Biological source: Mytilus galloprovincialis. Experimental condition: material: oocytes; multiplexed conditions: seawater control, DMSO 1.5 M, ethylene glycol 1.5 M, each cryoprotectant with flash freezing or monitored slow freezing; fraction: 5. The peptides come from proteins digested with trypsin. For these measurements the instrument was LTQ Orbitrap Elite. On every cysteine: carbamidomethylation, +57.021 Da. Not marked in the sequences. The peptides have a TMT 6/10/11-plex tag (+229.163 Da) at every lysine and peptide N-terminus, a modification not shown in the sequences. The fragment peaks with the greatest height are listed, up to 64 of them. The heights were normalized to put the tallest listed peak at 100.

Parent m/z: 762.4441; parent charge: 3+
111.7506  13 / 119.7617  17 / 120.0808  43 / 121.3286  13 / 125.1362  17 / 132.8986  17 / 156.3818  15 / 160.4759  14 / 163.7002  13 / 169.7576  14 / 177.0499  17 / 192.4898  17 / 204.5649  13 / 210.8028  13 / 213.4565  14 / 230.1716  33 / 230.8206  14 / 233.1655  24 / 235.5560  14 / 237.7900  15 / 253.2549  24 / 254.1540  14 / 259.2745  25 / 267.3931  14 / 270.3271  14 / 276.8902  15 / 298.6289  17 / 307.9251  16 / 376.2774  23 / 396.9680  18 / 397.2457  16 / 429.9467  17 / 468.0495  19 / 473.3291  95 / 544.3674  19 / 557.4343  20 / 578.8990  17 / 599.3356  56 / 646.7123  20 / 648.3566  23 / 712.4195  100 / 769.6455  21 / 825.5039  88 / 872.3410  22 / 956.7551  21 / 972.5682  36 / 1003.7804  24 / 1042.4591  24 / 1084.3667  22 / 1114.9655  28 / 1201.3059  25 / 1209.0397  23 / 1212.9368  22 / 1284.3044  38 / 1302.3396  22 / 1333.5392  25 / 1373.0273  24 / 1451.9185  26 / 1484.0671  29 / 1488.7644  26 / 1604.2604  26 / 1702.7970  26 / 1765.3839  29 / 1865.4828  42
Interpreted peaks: [(376.2774, "y1 +K"), (473.3291, "y2 +P"), (544.3674, "y3 +A"), (599.3356, "b4"), (712.4195, "b5 +I"), (825.5039, "b6 +I"), (972.5682, "b7 +F"), (120.0808, "immonium F"), (230.1716, "cleaved tag")]
Sequences that fit:
1) NSPAIIFIDELDAIAPK, probability 90%
PTMs: only the fixed ones
Monoisotopic mass: 2284.3084 Da
Bond coverage: 7 of 16
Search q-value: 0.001
Protein match: Transitional endoplasmic reticulum ATPase (MGAL_10B073396, A0A8B6DJV9)
Position in protein: 237-253
Species: Mytilus galloprovincialis